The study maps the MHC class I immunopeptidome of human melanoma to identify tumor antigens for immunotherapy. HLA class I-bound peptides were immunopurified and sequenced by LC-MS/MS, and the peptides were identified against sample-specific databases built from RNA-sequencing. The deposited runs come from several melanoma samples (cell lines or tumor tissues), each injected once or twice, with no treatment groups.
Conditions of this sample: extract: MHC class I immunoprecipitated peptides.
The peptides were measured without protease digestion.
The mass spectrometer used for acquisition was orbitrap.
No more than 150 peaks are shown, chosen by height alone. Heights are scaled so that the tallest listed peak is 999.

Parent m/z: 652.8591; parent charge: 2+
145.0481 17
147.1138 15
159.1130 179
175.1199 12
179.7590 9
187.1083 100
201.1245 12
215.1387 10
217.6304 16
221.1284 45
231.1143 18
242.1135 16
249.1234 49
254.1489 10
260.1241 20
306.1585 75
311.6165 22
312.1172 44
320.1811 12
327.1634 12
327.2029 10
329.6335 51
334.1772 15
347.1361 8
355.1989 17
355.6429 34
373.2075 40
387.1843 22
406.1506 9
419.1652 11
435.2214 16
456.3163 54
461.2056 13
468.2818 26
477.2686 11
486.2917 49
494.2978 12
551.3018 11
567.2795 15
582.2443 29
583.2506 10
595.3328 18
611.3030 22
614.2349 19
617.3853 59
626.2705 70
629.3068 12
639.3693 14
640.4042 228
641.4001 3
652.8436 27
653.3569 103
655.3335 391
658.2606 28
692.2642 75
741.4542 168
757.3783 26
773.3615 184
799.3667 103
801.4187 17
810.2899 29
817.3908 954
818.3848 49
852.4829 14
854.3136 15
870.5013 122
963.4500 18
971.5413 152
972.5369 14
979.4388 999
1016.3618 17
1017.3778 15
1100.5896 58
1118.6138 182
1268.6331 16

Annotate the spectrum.
y1 147.1138
a2 159.1130
b2 187.1083
b3 334.1772
b4 435.2214
y4 456.3163
y9-H2O 2+ 477.2686
internal PSPVL 494.2978
y10-NH3 2+ 551.3018
y6 640.4042
y7 741.4542
y8-H2O 852.4829
y8 870.5013
y9 971.5413
y9 isotope 972.5369
y10-H2O 1100.5896
y10 1118.6138

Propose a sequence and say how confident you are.
  SVFTETPSPVLK (near certain)